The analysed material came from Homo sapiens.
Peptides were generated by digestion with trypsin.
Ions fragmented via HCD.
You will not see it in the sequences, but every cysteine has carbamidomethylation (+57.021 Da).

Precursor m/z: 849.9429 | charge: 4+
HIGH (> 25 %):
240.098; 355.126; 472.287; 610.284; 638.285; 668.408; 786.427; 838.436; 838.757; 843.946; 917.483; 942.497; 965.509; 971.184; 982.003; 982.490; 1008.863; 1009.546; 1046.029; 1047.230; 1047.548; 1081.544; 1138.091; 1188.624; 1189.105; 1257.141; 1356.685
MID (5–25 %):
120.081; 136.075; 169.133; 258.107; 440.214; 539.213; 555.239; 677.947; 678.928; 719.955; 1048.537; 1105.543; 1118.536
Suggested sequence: EQDLSVVIHTLAQEFDIYREVGGEPVPVTR
P(correct): 90%
Modifications: none
Molecular formula: C151H238N40O49
Calculated mass: 3395.7361 Da
Precursor error: +1.9 ppm
Matched intensity: 64%
Source protein: Cytosolic arginine sensor for mTORC1 subunit 1 (CASTOR1, Q8WTX7)
Measured neutral mass: 3395.742 Da
Order not fixed by the main ion series: E1-Q2, S5-I8, I17-E24, P25-V26, P27-R30
Peak annotations: [(355.126, "b3-H2O"), (1188.624, "y21^2"), (971.184, "y26^3"), (668.408, "y6"), (472.287, "y4"), (240.098, "b2-H2O"), (1081.544, "y19^2"), (1257.141, "y22^2"), (786.427, "y14^2"), (982.003, "y17^2"), (1046.029, "y18^2"), (917.483, "y16^2"), (1138.091, "y20^2"), (843.946, "y15^2"), (838.436, "y22^3"), (1047.230, "y28^3"), (1008.863, "y27^3"), (1356.685, "b24-NH3^2"), (555.239, "b5-H2O"), (120.081, "Imm-F"), (136.075, "Imm-Y"), (1105.543, "b10-NH3"), (258.107, "b2")]